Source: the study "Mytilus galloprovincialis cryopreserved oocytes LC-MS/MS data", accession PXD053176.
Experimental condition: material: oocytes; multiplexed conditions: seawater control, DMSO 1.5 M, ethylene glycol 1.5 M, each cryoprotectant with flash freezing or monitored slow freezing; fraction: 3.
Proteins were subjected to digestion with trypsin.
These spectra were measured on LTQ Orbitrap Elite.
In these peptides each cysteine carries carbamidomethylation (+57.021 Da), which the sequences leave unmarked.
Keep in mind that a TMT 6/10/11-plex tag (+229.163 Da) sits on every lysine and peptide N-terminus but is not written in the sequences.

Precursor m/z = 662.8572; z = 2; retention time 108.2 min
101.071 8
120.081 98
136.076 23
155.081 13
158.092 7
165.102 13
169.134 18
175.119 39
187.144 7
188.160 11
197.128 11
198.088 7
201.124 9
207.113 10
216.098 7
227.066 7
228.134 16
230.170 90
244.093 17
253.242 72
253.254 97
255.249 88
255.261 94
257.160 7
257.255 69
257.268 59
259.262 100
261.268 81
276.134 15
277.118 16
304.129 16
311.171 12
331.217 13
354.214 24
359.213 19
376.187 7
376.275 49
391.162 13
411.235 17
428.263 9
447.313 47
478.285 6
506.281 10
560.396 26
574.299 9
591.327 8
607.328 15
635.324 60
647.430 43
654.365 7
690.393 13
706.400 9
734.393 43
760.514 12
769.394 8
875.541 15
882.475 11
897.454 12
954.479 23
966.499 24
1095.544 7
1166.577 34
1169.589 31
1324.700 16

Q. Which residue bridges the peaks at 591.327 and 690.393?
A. Taking the difference yields 99.066, in agreement with valine (V), residue mass 99.068.

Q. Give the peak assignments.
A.
- 175.119: y1
- 428.263: y4
- 591.327: y5
- 690.393: y6
- 966.499: y8
- 359.213: b1
- 506.281: b2
- 635.324: b3
- 734.393: b4
- 897.454: b5
- 954.479: b6
- 158.092: y1-NH3
- 257.160: y2-NH3
- 354.214: y3-NH3
- 411.235: y4-NH3
- 574.299: y5-NH3
- 331.217: a1
- 478.285: a2
- 607.328: a3
- 706.400: a4
- 376.187: int(FEV)
- 120.081: imm(F)
- 136.076: imm(Y)
- 230.170: tag ion

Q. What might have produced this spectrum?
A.
  EFEVYGPVR | firm, 99%

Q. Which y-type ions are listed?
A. y1, y4, y5, y6 and y8.

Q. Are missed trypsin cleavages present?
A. No missed sites.